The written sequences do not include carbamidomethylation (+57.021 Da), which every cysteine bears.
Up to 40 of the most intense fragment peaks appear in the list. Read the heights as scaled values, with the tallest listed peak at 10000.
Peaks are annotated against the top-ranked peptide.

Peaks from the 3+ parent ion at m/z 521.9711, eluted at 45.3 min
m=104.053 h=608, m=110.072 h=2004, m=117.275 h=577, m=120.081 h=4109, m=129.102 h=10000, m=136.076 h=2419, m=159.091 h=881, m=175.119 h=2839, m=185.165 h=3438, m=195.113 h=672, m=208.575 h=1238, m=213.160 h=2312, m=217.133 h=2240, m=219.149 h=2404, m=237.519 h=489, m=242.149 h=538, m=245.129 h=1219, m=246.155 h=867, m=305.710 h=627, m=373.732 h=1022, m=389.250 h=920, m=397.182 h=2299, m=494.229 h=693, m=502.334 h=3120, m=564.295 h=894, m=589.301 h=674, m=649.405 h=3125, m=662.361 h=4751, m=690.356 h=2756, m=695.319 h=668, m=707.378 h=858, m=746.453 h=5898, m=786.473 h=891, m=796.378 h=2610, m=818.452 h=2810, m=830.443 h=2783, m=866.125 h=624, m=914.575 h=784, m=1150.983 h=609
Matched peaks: 175.12 is y1 +R, 389.25 is y3 +LT, 502.33 is y4 +I, 649.41 is y5 +F, 746.45 is y6 +P, 373.73 is y6^2, 397.18 is b3 +(pyro)-QER, 494.23 is b4 +P, 690.36 is b6 +PV, 818.45 is b7 +K, 662.36 is a6, 120.08 is imm(F)
Top hit: (pyro)-QERPPVKPFILTR (0.99)
PTMs: cyclisation to pyroglutamate on the N-terminus | Chemical formula: C73H118N20O18 | Theoretical neutral mass: 1562.8933 Da | Mass error: -1.2 ppm | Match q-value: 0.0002 | Protein: Immunoglobulin-binding protein 1 (IGBP1, P78318) | Species: Homo sapiens | Precursor neutral mass: 1562.891 Da | Order not fixed by the main ion series: Q1-R3, P5-V6, L11-T12

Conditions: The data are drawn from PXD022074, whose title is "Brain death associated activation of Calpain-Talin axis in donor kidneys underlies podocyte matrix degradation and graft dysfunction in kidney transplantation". Taxon: Homo sapiens. Experimental condition: run type: fraction series; material: kidney cortex biopsy, pooled; fraction: gel slice 15. The peptides result from digestion with trypsin. The data come from Q Exactive HF.